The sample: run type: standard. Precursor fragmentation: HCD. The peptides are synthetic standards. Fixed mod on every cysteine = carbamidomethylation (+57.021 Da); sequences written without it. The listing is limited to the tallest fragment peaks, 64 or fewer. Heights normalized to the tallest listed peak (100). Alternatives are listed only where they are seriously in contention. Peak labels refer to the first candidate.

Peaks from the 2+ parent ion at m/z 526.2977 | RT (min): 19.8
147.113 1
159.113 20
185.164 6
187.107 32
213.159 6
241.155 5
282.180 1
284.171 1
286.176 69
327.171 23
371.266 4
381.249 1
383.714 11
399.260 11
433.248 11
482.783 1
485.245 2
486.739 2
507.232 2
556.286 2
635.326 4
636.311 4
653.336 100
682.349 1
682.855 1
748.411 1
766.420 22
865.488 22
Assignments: y1 at 147.113, a2 at 159.113, int(VL-28) at 185.164, b2 at 187.107, int(VL) at 213.159, int(LPA) at 282.180, y2 at 284.171, b3 at 286.176, y6^2 at 327.171, a4 at 371.266, b4-18 at 381.249, y7^2 at 383.714, b4 at 399.260, y8^2 at 433.248, y9^2 at 482.783, y4 at 485.245, int(PASNH) at 507.232, y5 at 556.286, y6-18 at 635.326, y6-17 at 636.311, y6 at 653.336, y7-18 at 748.411, y7 at 766.420, y8 at 865.488
Candidates, best first:
  SVVLPASNHK: 0.99
PTMs: none
Mass error: -1.3 ppm
Share of listed intensity explained: 97%
Bond coverage: 8 of 9
Observed mass: 1050.581 Da
Order not shown by the fragments: S7-N8